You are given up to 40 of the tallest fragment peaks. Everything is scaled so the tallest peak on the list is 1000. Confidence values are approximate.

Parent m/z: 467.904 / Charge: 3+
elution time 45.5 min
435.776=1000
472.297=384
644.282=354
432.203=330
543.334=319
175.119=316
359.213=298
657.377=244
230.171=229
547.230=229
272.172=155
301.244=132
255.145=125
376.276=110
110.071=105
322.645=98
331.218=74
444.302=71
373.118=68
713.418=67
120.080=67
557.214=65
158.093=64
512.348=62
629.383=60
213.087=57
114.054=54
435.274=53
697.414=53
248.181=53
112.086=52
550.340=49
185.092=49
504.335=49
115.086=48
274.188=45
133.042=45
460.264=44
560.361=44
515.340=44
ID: [+229.1629]-ELANTPDC[+57.0215]PR
Estimated confidence: 99%
Also possible: none
Formula: C55[13C]4H97N16[15N]O20S
Calculated monoisotopic mass: 1400.6921 Da
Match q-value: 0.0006
Source protein: Phosphatidylinositol transfer protein beta isoform (Pitpnb, P53811)
Neutral mass: 1400.690 Da
Explained peaks:
435.776=1000 n/a
472.297=384 b2
644.282=354 y5
432.203=330 y3
543.334=319 b3
175.119=316 y1
359.213=298 b1
657.377=244 b4
230.171=229 whole tag
547.230=229 y4
272.172=155 y2
301.244=132 n/a
255.145=125 y2-NH3
376.276=110 n/a
110.071=105 n/a
322.645=98 y5 2+
331.218=74 a1
444.302=71 a2
373.118=68 int(PDC[+57.0215])
713.418=67 n/a
120.080=67 n/a
557.214=65 n/a
158.093=64 y1-NH3
512.348=62 n/a
629.383=60 a4
213.087=57 int(PD)
114.054=54 n/a
435.274=53 n/a
697.414=53 n/a
248.181=53 n/a
112.086=52 imm(R-NH3)
550.340=49 n/a
185.092=49 int(PD-CO)
504.335=49 n/a
115.086=48 n/a
274.188=45 n/a
133.042=45 imm(C(cam))
460.264=44 n/a
560.361=44 n/a
515.340=44 a3

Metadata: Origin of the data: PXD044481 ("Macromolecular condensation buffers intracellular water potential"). Sample origin: Mus musculus. The sample: material: primary lung fibroblasts; tmt channels: control, hypoosmotic, hyperosmotic, low temperature, high temperature (duplicates) mixed in one run. The proteins underwent trypsin digestion. Spectra were recorded on Q Exactive using HCD fragmentation.